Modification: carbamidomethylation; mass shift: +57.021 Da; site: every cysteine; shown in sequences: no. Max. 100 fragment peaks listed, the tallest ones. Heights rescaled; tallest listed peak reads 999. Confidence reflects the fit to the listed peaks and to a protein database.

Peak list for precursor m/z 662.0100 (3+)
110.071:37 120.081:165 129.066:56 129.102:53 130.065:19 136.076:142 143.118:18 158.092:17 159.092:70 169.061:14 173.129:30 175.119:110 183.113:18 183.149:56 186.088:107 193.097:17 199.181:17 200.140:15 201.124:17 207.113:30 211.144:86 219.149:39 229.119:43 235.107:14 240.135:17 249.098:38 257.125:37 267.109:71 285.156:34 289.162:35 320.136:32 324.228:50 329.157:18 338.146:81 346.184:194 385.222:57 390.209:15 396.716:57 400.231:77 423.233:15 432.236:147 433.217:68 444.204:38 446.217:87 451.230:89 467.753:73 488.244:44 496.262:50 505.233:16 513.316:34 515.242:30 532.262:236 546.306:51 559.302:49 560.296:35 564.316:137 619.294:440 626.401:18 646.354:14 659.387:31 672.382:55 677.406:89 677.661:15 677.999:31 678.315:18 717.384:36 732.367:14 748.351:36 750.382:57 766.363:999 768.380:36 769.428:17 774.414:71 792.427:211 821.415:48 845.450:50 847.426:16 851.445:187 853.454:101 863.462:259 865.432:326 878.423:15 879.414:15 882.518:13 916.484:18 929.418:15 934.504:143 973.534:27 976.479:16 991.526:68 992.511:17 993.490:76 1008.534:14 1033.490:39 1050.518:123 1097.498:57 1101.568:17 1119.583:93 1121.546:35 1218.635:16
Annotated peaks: y1+ at 175.12 | y3+ at 289.16 | y4+ at 346.18 | y5+ at 532.26 | y6+ at 619.29 | y7+ at 766.36 | y8+ at 865.43 | y8++ at 433.22 | y9+ at 993.49 | y10+ at 1050.52 | y11+ at 1121.55 | b2+ at 267.11 | b3+ at 338.15 | b4+ at 451.23 | b5+ at 564.32 | b6+ at 677.41 | b7+ at 792.43 | b7++ at 396.72 | b8+ at 863.46 | b8++ at 432.24 | b9+ at 934.50 | b9++ at 467.75 | b10+ at 991.53 | b10++ at 496.26 | b11+ at 1119.58 | b11++ at 560.30 | b12+ at 1218.64 | y1-NH3+ at 158.09 | y4-NH3+ at 329.16 | y5-NH3+ at 515.24 | y7-H2O+ at 748.35 | y8-H2O+ at 847.43 | y9-H2O++ at 488.24 | y10-NH3+ at 1033.49 | b2-H2O+ at 249.10 | b3-H2O+ at 320.14 | b5-H2O+ at 546.31 | b6-H2O+ at 659.39 | b7-H2O+ at 774.41 | b8-H2O+ at 845.45 | b8-H2O++ at 423.23 | b9-H2O+ at 916.48 | b11-H2O+ at 1101.57 | p++ at 992.51 | int AG at 129.07 | int GQ at 186.09 | int LD-CO at 201.12 | int FS-CO at 207.11 | int LD at 229.12 | int FS at 235.11 | int AGQ at 257.13 | int GQV at 285.16 | imm(H) at 110.07 | imm(F) at 120.08 | imm(W) at 159.09
Assignment: EHALLLDAAGQVFSWGGGR
Confidence: 0.99
Molecular formula: C89H134N26O26 | Calculated monoisotopic mass: 1982.9963 Da | Precursor mass error: +6.0 ppm | Share of listed intensity explained: 75% | Protein: RCC1 domain-containing protein 1 (RCCD1, A6NED2) | Location: 168-186 | Taxon: Homo sapiens | Residues the ladder does not order: E1-H2

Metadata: Derived from Homo sapiens. These are HCD spectra.